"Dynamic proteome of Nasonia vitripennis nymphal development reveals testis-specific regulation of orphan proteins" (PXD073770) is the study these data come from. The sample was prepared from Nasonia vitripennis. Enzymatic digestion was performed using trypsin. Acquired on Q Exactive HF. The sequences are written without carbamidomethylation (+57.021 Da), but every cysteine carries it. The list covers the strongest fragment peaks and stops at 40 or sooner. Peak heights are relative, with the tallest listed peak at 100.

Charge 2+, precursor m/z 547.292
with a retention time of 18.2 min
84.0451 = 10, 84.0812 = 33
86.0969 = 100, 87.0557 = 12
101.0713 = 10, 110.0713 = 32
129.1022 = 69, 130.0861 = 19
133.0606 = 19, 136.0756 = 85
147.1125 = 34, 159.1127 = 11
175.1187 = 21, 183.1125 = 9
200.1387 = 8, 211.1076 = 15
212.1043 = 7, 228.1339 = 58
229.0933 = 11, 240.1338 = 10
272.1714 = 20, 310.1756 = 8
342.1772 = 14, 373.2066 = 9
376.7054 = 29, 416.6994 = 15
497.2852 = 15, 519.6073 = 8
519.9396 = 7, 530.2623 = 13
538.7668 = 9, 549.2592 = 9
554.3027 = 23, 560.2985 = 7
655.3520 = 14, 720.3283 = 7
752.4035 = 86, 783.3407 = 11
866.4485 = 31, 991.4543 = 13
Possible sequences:
1. INNPTGPQPR (prob. 0.99)
Modifications: none
Share of listed intensity explained: 53%
Backbone bonds with an ion: 7 of 9
Residues the ladder does not order: I1-N2, P7-Q8
Identified fragments: [(86.0969, "immonium L/I"), (752.4035, "y7"), (228.1339, "b2"), (866.4485, "y8"), (376.7054, "y7++"), (554.3027, "y5"), (175.1187, "y1"), (272.1714, "y2"), (497.2852, "y4"), (211.1076, "b2-NH3"), (655.3520, "y6"), (342.1772, "b3"), (87.0557, "immonium N"), (229.0933, "internal-NN"), (101.0713, "immonium Q"), (84.0451, "immonium Q-NH3"), (200.1387, "a2"), (212.1043, "internal-NP")]